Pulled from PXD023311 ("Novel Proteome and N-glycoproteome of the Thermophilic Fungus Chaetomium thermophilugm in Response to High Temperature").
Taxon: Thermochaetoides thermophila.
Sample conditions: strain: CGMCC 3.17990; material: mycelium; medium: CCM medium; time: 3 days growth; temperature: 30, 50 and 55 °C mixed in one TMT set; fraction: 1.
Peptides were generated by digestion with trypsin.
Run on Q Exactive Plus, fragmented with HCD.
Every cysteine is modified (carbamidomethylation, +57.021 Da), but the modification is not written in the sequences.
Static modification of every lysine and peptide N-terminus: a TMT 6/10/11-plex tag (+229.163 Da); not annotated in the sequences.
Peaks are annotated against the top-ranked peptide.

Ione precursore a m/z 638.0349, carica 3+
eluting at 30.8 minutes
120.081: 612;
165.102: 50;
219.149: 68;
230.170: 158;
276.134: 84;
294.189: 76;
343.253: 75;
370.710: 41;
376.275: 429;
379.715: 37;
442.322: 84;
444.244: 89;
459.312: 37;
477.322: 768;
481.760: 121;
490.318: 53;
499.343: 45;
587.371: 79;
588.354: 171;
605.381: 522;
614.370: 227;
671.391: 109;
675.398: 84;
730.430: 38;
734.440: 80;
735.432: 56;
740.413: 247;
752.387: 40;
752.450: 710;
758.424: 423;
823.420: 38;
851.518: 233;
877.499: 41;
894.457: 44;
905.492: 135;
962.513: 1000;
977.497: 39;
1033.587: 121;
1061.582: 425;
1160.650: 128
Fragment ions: y1 +K at 376.28; y2 +T at 477.32; y3 +Q at 605.38; y4 +F at 752.45; y5 +V at 851.52; b1 +I at 343.25; b2 +V at 442.32; b3 +G at 499.34; b4 +N(+0.98) at 614.37; b5 +G at 671.39; b6 +S at 758.42; b7 +F at 905.49; b8 +G at 962.51; b9 +V at 1061.58; b10 +V at 1160.65; y2-H2O at 459.31; y3-H2O at 587.37; y3-NH3 at 588.35; y3-H2O(2+) at 294.19; y4-H2O at 734.44; b6-H2O at 740.41; a6 at 730.43; a7 at 877.50; a9 at 1033.59; internal-FQ at 276.13; immonium F at 120.08; cleaved tag at 230.17
Best match: IVGN(+0.98)GSFGVVFQTK - confident, 99%
Modified residues: deamidation on N4
Calculated mass: 1911.0871 Da
Intensity explained: 90%
Cleavages seen: 13 of 13
Species: Chaetomium thermophilum
Neutral mass: 1911.083 Da
Residues the ladder does not order: none